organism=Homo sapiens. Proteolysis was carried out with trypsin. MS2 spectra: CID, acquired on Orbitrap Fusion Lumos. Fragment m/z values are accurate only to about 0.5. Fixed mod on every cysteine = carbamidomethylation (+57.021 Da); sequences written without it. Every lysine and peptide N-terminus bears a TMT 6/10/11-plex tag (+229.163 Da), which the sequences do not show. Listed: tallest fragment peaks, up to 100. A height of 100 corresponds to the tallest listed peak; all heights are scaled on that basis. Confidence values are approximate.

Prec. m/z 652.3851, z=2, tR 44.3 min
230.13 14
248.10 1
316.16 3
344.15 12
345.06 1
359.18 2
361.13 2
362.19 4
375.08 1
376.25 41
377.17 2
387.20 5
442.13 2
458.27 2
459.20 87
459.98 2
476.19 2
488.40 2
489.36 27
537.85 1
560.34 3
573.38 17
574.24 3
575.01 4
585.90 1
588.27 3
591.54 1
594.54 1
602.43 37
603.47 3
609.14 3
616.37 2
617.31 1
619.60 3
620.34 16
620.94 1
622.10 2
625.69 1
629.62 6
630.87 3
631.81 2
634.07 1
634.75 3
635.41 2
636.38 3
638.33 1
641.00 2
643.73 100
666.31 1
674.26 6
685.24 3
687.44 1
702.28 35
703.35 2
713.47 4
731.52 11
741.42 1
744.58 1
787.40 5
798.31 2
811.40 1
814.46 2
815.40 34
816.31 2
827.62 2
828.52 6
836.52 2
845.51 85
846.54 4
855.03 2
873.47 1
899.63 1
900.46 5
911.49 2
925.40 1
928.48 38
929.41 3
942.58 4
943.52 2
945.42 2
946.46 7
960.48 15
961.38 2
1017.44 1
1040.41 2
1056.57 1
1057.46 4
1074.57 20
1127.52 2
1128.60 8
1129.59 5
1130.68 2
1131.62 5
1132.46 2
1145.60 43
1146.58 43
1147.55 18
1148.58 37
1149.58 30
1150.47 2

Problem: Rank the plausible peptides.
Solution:
#1 NDNELLK, 0.99

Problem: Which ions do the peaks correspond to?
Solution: 643.73 parent-H2O 2+; 459.20 b2; 845.51 y5; 376.25 y1; 928.48 b6; 602.43 y3; 702.28 b4; 815.40 b5; 489.36 y2; 573.38 b3; 960.48 y6; 344.15 b1; 731.52 y4; 828.52 y5-NH3; 787.40 a5; 900.46 a6; 846.54 y5 iso1; 942.58 y6-H2O; 713.47 y4-H2O; 929.41 b6 iso1; 574.24 b3 iso1; 603.47 y3 iso1; 685.24 b4-NH3; 316.16 a1; 911.49 b6-NH3; 703.35 b4 iso1; 816.31 b5 iso1; 377.17 y1 iso1; 961.38 y6 iso1